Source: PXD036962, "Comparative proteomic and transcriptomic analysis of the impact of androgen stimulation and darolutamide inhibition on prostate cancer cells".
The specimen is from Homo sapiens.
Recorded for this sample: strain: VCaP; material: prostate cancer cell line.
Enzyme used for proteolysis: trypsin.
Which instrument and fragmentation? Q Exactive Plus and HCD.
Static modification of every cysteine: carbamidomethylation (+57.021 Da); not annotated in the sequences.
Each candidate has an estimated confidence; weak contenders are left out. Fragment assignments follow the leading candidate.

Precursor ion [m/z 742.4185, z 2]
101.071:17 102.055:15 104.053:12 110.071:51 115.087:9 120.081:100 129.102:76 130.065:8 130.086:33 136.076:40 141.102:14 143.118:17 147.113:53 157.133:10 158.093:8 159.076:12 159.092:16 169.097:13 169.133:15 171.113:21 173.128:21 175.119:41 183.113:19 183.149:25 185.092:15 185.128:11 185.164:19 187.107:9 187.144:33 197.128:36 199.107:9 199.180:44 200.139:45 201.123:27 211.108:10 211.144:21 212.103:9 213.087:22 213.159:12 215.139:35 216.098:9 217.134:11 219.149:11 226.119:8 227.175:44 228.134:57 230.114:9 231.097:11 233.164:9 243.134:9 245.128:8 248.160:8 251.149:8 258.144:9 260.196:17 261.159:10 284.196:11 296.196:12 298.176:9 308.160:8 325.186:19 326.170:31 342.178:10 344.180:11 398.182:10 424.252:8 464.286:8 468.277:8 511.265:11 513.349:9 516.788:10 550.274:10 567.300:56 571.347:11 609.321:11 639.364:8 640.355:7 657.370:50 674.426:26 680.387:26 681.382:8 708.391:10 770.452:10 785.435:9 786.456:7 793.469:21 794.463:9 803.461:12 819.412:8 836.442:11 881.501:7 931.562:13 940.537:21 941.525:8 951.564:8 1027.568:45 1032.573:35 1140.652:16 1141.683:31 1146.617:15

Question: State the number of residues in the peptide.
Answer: Number of residues: 13.

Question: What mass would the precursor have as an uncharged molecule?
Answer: (m/z − 1.00728) × 2 = 1482.822 Da.

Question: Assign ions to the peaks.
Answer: 102.055 a1 | 110.071 immonium H | 120.081 immonium F | 158.093 y1-NH3 | 175.119 y1 | 213.087 b2-H2O | 231.097 b2 | 326.170 b3-H2O | 344.180 b3 | 550.274 y5-NH3 | 567.300 y5 | 680.387 y6 | 793.469 y7 | 940.537 y8 | 1027.568 y9 | 1140.652 y10

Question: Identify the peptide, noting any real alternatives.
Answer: ETLLSFLLPGHTR [99%]